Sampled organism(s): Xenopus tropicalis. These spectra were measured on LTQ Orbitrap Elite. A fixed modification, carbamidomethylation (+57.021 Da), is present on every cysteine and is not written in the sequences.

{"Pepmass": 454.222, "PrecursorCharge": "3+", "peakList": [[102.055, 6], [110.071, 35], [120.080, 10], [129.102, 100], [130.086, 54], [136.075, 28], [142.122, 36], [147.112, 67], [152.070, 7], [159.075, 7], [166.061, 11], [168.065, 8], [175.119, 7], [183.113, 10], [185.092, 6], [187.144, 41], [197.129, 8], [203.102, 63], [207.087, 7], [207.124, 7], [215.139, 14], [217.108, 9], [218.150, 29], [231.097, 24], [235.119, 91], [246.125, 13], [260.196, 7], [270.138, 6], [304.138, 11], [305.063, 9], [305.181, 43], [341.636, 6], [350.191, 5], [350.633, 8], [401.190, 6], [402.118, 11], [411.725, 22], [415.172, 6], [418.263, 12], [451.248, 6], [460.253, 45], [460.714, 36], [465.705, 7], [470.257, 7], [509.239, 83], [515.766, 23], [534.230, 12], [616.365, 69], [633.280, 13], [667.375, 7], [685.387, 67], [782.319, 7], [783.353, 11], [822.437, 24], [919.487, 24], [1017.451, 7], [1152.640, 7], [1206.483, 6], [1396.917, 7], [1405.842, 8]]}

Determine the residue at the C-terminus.
Residue: lysine (K).

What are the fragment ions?
| m/z | ion |
|---|---|
| 129.102 | y1-H2O |
| 235.119 | int(PH) |
| 509.239 | y9^2 |
| 616.365 | y6 |
| 685.387 | y7-H3PO4 |
| 147.112 | y1 |
| 203.102 | int(TE-CO) |
| 130.086 | y1-NH3 |
| 460.253 | y9-H3PO4^2 |
| 305.181 | y3 |
| 187.144 | a2 |
| 460.714 | y8^2 |
| 110.071 | imm. H |
| 218.150 | y2 |
| 231.097 | int(TE) |
| 822.437 | y8-H3PO4 |
| 919.487 | y9-H3PO4 |
| 411.725 | y8-H3PO4^2 |
| 215.139 | b2 |
| 418.263 | y4 |
| 402.118 | int(PHS[Phospho]) |
| 783.353 | y7 |
| 305.063 | int(HS[Phospho]) |
| 197.129 | b2-H2O |
| 470.257 | int(PTLSA) |
| 159.075 | int(SA) |
| 207.124 | int(PH-CO) |
| 102.055 | imm. E |

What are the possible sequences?
ITEPHS[Phospho]PTLSAK
Probability correct: 99%
Next best: none close

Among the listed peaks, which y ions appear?
y1, y2, y3, y4, y6, y7, y8 and y9.

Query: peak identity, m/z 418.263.
The ion observed at m/z 418.263 is y4. It represents the last 4 residues (LSAK), charge 1+.

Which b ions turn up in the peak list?
b2.